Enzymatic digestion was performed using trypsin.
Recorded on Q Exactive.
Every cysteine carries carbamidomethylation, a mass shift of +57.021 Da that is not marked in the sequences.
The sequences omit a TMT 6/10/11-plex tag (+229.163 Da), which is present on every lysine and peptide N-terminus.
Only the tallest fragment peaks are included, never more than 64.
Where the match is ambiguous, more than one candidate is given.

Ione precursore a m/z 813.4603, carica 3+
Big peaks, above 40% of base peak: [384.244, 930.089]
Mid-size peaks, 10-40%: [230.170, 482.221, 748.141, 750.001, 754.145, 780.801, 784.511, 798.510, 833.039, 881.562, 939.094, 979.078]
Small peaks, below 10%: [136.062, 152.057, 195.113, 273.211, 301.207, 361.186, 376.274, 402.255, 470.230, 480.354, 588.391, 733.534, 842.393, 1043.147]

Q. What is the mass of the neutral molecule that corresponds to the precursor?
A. Using (m/z − 1.00728) × 3, the mass is 2437.359 Da.

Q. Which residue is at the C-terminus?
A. Lysine (K)

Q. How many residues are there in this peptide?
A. 15 residues long.

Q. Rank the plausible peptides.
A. AT(ph)PPPS(ph)PLLSELLKK
Conf.: 99%
Could also be: none in contention

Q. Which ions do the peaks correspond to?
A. y1 at 376.274; y2 at 733.534; y4++ at 480.354; y6++ at 588.391; y9++ at 750.001; y13++ at 979.078; b1 at 301.207; b2 at 482.221; y10-H3PO4++ at 784.511; y11-H3PO4++ at 833.039; y12-H3PO4++ at 881.562; y13-H3PO4++ at 930.089; b2-H3PO4 at 384.244; b6-H3PO4 at 842.393; a1 at 273.211; precursor-H3PO4+++ at 780.801; internal PP at 195.113; tag ion at 230.170

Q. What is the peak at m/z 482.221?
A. The ion b2 accounts for m/z 482.221: the first 2 residues (AT), charge 1+.

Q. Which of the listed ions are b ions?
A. b1 and b2.

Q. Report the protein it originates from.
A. Isoform 2 of Bromodomain-containing protein 8 (BRD8, Q9H0E9-2), residues 263 to 277; number of other genes with the same peptide: 2.